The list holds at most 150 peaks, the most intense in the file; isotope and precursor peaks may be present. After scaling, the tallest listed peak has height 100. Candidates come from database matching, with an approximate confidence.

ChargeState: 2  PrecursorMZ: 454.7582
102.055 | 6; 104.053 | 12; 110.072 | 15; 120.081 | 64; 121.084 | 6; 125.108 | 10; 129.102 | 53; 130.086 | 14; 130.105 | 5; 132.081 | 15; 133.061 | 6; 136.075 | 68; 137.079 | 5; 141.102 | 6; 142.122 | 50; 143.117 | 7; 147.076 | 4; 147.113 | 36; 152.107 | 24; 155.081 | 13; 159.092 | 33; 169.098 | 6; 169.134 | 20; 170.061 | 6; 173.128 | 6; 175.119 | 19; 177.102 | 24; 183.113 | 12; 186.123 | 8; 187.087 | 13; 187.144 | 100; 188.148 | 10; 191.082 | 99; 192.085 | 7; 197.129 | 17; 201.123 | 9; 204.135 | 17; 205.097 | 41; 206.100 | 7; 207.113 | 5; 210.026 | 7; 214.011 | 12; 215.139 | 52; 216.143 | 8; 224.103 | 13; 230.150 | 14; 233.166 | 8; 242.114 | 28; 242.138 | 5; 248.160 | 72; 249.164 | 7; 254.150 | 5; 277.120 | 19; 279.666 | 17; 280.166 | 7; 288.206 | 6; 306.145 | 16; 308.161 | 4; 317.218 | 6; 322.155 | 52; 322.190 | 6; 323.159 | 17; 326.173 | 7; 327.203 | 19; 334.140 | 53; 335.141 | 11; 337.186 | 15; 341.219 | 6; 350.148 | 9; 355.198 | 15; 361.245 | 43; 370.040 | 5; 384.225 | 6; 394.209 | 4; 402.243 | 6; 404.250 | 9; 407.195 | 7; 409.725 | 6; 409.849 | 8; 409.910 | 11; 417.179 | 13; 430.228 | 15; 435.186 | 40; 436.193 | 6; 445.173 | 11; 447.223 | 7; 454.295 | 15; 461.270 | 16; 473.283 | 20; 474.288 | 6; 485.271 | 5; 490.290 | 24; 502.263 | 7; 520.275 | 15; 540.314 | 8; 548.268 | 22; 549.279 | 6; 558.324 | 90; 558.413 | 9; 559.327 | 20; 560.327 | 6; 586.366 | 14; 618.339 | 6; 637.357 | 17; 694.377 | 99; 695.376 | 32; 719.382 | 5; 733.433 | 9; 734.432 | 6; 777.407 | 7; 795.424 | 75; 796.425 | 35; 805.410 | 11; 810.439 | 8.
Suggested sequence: LTGFEITK
Conf.: confident
Formula: C42H69N9O13 | Calculated monoisotopic mass: 907.5015 Da | Precursor mass error: +0.4 ppm | Share of listed intensity explained: 44% | Protein: MIF4G domain-containing protein (DPMN_091573, A0A9D4L1U4) | Position in protein: 256-263 | Precursor neutral mass: 907.502 Da | Order taken from the database: none
Assigned peaks:
187.144 a(2)
694.377 y(6)
795.424 y(7)
248.160 y(2)
120.081 immonium F
334.140 int GFE
129.102 y(1)-H2O
215.139 b(2)
361.245 y(3)
435.186 int TGFE
147.113 y(1)
796.425 y(7) isotope
695.376 y(6) isotope
490.290 y(4)
548.268 b(5)
637.357 y(5)
197.129 b(2)-H2O
306.145 int TGF
520.275 a(5)
130.086 y(1)-NH3
230.150 y(2)-H2O
335.141 int GFE isotope
188.148 a(2) isotope
216.143 b(2) isotope
777.407 y(7)-H2O
447.223 int GFEI
249.164 y(2) isotope
121.084 immonium F isotope
102.055 immonium E
436.193 int TGFE isotope
130.105 y(1)-H2O isotope
254.150 b(3)-H2O

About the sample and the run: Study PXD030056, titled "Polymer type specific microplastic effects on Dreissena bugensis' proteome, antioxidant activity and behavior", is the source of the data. Taxon: Dreissena rostriformis bugensis. Recorded for this sample: material: digestive gland. Peptides were produced with trypsin as the protease. Tandem mass spectra were obtained on Q Exactive HF-X.